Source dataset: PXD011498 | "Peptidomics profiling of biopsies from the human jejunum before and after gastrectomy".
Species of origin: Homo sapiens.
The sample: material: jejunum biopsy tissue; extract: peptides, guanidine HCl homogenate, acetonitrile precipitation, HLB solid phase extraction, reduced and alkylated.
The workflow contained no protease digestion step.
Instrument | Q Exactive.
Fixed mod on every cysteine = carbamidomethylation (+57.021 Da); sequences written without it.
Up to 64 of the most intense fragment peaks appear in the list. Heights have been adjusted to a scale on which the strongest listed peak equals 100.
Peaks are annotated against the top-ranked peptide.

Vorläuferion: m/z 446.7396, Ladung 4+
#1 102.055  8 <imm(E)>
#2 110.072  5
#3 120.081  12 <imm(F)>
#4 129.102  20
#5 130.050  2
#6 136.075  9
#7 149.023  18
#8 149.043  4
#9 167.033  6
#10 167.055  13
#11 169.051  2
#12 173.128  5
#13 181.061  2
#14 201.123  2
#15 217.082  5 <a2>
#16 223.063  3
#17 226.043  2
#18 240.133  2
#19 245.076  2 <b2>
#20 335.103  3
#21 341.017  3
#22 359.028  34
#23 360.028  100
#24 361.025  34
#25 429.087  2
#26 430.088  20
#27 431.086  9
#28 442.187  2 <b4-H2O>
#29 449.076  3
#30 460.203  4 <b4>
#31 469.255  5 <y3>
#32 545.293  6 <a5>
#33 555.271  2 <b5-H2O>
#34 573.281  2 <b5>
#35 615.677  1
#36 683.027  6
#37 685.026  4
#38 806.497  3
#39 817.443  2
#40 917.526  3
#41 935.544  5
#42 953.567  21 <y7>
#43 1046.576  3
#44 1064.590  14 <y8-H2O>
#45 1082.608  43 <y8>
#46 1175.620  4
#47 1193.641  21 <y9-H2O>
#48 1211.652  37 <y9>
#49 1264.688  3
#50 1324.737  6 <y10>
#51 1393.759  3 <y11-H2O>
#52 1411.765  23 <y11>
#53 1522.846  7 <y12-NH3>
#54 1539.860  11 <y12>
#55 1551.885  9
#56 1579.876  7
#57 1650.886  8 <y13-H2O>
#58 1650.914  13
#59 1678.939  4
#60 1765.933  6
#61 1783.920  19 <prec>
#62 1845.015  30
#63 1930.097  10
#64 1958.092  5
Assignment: DEKSLEESRKIFRF
Confidence in the match: confident
Mods: none
Elemental formula: C79H126N22O25
Calculated mass: 1782.9264 Da
Error: +1.6 ppm
Share of listed intensity explained: 39%
Source protein: Glutathione S-transferase A2 (GSTA2, P09210)
Observed mass: 1782.929 Da
Residues whose order the peaks leave open: D1-E2, S8-I11, F12-F14